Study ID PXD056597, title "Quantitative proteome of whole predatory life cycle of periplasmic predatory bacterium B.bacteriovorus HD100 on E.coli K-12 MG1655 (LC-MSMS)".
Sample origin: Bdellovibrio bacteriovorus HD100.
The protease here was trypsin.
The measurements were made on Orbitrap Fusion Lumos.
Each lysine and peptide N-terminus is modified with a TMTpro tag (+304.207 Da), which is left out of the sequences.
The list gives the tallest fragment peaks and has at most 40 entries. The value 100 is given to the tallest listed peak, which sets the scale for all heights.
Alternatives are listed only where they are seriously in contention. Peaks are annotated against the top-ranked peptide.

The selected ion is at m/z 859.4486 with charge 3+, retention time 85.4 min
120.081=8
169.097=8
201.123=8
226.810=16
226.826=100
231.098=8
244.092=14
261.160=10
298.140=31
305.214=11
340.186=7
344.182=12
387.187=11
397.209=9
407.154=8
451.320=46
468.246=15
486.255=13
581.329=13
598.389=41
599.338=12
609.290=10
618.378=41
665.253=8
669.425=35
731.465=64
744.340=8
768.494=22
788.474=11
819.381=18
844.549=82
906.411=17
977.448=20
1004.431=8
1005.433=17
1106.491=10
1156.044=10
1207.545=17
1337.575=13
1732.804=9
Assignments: 819.381 = y7, 906.411 = y8, 977.448 = y9, 1106.491 = y10, 1207.545 = y11, 1732.804 = y16, 618.378 = b3, 731.465 = b4, 844.549 = b5, 744.340 = y6-H2O, 298.140 = int PAE, 397.209 = int PAEV, 305.214 = cleaved tag
Assignment: ALEIIPAEVETEASGNMNLDR, highly likely
Molecular formula: C103[13C]7H183N27[15N]2O39S
Error: +4.5 ppm
Intensity explained: 41%
Bonds covered: 8 of 20
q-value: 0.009